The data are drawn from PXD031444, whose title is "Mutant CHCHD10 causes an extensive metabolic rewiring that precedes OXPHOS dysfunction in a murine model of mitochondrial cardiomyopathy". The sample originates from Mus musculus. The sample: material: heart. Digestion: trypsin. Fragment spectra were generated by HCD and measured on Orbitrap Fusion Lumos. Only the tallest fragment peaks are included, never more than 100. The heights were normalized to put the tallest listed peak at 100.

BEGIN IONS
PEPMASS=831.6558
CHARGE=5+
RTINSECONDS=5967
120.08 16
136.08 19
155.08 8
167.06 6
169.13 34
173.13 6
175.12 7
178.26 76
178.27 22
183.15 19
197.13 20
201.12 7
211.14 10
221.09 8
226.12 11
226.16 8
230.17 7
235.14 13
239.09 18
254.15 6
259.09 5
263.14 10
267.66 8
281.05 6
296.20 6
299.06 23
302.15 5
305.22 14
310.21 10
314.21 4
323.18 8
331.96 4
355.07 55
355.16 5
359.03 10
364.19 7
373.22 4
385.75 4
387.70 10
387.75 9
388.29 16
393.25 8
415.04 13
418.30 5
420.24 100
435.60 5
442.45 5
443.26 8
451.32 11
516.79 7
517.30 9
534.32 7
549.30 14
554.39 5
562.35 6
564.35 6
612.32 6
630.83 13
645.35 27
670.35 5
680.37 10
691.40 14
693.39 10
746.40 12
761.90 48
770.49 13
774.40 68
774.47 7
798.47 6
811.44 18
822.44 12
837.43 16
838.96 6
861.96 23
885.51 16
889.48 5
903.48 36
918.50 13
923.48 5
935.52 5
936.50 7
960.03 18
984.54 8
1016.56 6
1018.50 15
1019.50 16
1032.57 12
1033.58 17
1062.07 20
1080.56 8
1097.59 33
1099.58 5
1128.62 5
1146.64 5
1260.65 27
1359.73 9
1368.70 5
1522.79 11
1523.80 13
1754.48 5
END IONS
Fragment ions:
* 175.12 = y1 +R
* 770.49 = y3 +K[TMTpro]Y
* 385.75 = y3^2+
* 885.51 = y4 +D
* 443.26 = y4^2+
* 1097.59 = y6 +PD
* 549.30 = y6^2+
* 1260.65 = y7 +Y
* 630.83 = y7^2+
* 1359.73 = y8 +V
* 680.37 = y8^2+
* 1522.79 = y9 +Y
* 761.90 = y9^2+
* 811.44 = y10^2+ +V
* 861.96 = y11^2+ +T
* 918.50 = y12^2+ +L
* 1016.56 = y14^2+ +PV
* 420.24 = b1 +[TMTpro]-D
* 517.30 = b2 +P
* 645.35 = b3 +Q
* 774.40 = b4 +E
* 984.54 = b6 +PI
* 838.96 = b9^2+ +MK[TMTpro]E
* 903.48 = b10^2+ +E
* 960.03 = b11^2+ +I
* 1062.07 = b13^2+ +FG
* 1080.56 = y6-17
* 746.40 = a4
* 155.08 = int(GP)
* 169.13 = int(PV-28)
* 173.13 = int(TV-28)
* 183.15 = int(PI-28)
* 197.13 = int(PV)
* 201.12 = int(TV)
* 211.14 = int(PI)
* 226.12 = int(PQ)
* 235.14 = int(VY-28)
* 254.15 = int(GPV)
* 259.09 = int(EE)
* 263.14 = int(VY)
* 296.20 = int(VLT-18)
* 302.15 = int(FGP)
* 310.21 = int(PVL)
* 314.21 = int(VLT)
* 355.16 = int(PQE)
* 364.19 = int(TVY)
* 562.35 = int(K[TMTpro]E)
* 564.35 = int(MK[TMTpro])
* 691.40 = int(K[TMTpro]EE)
* 693.39 = int(MK[TMTpro]E)
* 822.44 = int(MK[TMTpro]EE)
* 923.48 = int(PDDK[TMTpro]Y)
* 1032.57 = int(PIMK[TMTpro]EE)
* 120.08 = Imm-F
* 136.08 = Imm-Y
* 305.22 = intact tag
* 1523.80 = y9 iso1
Plausible peptides:
* [TMTpro]-DPQEPIMK[TMTpro]EEIFGPVLTVYVYPDDK[TMTpro]YR (confidence 99%)
Modified residues: a TMTpro tag on the N-terminus, a TMTpro tag on K8 and a TMTpro tag on K25; Molecular formula: C174[13C]21H300N36[15N]6O54S; Calculated mass: 4153.2267 Da; From protein: Delta-1-pyrroline-5-carboxylate dehydrogenase, mitochondrial (Aldh4a1, Q8CHT0); Position in protein: 437-463; Organism: Mus musculus